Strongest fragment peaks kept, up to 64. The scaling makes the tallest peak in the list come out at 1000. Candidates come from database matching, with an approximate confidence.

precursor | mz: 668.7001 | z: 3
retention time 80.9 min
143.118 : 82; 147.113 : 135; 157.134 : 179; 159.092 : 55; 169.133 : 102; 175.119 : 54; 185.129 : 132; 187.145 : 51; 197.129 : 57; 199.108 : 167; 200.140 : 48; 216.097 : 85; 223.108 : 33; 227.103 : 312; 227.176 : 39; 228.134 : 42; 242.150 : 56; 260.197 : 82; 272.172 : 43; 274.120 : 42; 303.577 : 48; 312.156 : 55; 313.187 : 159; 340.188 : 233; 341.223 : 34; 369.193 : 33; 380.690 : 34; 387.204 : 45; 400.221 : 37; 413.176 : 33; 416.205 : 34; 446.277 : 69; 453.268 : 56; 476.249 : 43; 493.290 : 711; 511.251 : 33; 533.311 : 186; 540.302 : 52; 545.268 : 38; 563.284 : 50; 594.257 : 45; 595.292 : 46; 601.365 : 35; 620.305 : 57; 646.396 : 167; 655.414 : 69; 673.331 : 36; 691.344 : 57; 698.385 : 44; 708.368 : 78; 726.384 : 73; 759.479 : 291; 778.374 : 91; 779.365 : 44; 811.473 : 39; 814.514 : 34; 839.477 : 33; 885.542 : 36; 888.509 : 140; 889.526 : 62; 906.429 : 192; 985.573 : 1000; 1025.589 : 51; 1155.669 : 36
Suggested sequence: ALQYSQSAGIPELLSWLK (prob. 95%) or ALQYSQSAGLPELLSWLK (prob. 5%)
The sequence fits with Ile and with Leu.
Mods: none | Elemental formula: C93H146N22O27 | Mass error: +2.8 ppm | Explained intensity: 74% | Bond coverage: 15 of 17 | Precursor neutral mass: 2003.078 Da | Stretches of unproven order: A1-L2, P11-E12
Peak assignments (top candidate): y1 147.113, a2 157.134, W immonium 159.092, b2 185.129, PE-CO internal 199.108, SQ internal 216.097, PE internal 227.103, LL internal 227.176, LQ internal 242.150, y2 260.197, SW internal 274.120, b3 313.187, IPE internal 340.188, LSW-H2O internal 369.193, LSW internal 387.204, y3 446.277, b4 476.249, y8(2+) 493.290, y4 533.311, PELLS internal 540.302, b5-H2O 545.268, b5 563.284, y5 646.396, b6-H2O 673.331, b6 691.344, PELLSW internal 726.384, y6 759.479, b7 778.374, b9 906.429, y8 985.573, y10 1155.669

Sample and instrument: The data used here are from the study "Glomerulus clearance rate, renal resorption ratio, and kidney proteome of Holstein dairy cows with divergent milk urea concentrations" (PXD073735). The biological source of the sample is Bos taurus. Proteins were digested with trypsin. The peptides were measured on Q Exactive HF.